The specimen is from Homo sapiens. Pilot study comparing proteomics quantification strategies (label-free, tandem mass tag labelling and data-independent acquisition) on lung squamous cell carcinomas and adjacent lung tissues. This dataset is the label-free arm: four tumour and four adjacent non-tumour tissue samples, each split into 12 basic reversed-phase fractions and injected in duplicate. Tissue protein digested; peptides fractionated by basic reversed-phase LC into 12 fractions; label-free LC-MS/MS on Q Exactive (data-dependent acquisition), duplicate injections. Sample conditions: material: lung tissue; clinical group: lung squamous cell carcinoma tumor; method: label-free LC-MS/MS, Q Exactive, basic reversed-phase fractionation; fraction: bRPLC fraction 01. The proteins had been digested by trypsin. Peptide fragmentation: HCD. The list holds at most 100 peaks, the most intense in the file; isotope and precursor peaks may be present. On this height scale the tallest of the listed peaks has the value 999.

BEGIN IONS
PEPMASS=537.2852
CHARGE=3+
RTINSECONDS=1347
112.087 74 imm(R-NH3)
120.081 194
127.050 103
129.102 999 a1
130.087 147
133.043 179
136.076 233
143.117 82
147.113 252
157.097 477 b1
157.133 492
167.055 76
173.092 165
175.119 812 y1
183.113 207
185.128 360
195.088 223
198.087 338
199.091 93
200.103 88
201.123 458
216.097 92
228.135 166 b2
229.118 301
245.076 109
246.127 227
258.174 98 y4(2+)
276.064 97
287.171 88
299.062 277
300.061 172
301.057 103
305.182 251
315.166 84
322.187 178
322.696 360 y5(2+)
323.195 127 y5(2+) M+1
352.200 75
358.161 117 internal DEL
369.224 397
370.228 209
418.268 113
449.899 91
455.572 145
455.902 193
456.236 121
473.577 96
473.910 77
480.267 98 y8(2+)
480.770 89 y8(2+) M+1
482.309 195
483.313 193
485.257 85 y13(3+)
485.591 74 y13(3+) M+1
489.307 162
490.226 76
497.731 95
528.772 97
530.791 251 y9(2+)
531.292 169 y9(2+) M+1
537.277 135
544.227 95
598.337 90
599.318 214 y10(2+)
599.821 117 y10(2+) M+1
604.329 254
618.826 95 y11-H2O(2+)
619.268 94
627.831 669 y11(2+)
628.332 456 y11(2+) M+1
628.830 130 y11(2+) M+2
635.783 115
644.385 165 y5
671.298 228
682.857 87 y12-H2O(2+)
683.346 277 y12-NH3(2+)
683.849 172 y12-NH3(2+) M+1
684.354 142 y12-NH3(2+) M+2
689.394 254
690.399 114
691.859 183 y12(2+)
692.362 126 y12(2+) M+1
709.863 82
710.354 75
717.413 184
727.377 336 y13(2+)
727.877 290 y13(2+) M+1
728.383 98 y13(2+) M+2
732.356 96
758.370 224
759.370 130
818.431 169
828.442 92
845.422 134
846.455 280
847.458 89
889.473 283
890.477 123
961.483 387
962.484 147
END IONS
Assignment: [Carbamyl]-LAQGHTTVDELARR
Est. probability: 99%
Modifications: carbamylation on the N-terminus; Monoisotopic mass: 1608.8332 Da; Mass error: +0.3 ppm; Cleavages seen: 9 of 13; Source protein: Plectin (PLEC, Q15149)